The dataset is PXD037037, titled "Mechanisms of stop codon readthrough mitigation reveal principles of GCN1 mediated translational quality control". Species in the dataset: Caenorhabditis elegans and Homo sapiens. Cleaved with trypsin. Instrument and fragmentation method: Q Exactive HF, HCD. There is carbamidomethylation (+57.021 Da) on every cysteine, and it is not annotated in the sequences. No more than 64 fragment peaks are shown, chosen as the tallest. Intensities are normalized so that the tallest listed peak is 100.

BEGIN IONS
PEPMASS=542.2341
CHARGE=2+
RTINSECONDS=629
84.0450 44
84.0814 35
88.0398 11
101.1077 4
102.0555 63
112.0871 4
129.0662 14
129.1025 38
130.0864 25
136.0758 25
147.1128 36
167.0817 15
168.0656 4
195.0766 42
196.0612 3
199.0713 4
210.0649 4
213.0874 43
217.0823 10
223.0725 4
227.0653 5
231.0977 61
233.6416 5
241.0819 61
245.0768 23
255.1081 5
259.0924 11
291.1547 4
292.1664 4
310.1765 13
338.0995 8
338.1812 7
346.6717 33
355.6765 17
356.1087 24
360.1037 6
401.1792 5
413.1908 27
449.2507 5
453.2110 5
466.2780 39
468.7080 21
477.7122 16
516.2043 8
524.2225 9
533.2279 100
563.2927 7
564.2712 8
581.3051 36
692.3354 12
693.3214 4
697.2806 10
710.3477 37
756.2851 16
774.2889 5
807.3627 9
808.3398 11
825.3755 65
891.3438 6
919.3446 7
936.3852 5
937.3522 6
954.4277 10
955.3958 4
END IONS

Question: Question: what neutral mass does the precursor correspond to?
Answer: (m/z − 1.00728) × 2 = 1082.454 Da.

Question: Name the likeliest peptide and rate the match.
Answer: EEDEDRYK
Reliability: confident, 99%

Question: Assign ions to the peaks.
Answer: [(533.2279, "p-H2O++"), (825.3755, "y6"), (102.0555, "a1"), (231.0977, "a2"), (241.0819, "b2-H2O"), (84.0450, "Imm-E-H2O"), (466.2780, "y3"), (129.1025, "y1-H2O"), (710.3477, "y5"), (581.3051, "y4"), (147.1128, "y1"), (84.0814, "Imm-K-NH3"), (346.6717, "y5-H2O++"), (413.1908, "y6++"), (136.0758, "Imm-Y"), (130.0864, "y1-NH3"), (356.1087, "b3-H2O"), (245.0768, "internal ED"), (468.7080, "y7-H2O++"), (355.6765, "y5++"), (477.7122, "y7++"), (756.2851, "b6-H2O"), (310.1765, "y2"), (692.3354, "y5-H2O"), (259.0924, "b2"), (88.0398, "Imm-D"), (808.3398, "y6-NH3"), (217.0823, "internal ED-CO"), (807.3627, "y6-H2O"), (516.2043, "internal DEDR"), (919.3446, "b7-H2O"), (563.2927, "y4-H2O"), (360.1037, "internal DED"), (937.3522, "b7"), (227.0653, "internal ED-H2O"), (401.1792, "internal EDR"), (449.2507, "y3-NH3"), (774.2889, "b6"), (101.1077, "Imm-K"), (292.1664, "y2-H2O"), (693.3214, "y5-NH3"), (112.0871, "Imm-R-NH3"), (291.1547, "y4++")]

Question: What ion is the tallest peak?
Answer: The ion at m/z 533.2279 is p-H2O++, corresponding to the whole peptide after loss of water.

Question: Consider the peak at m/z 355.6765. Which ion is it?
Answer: Identity of m/z 355.6765: y5++ - the last 5 residues (EDRYK), charge 2+.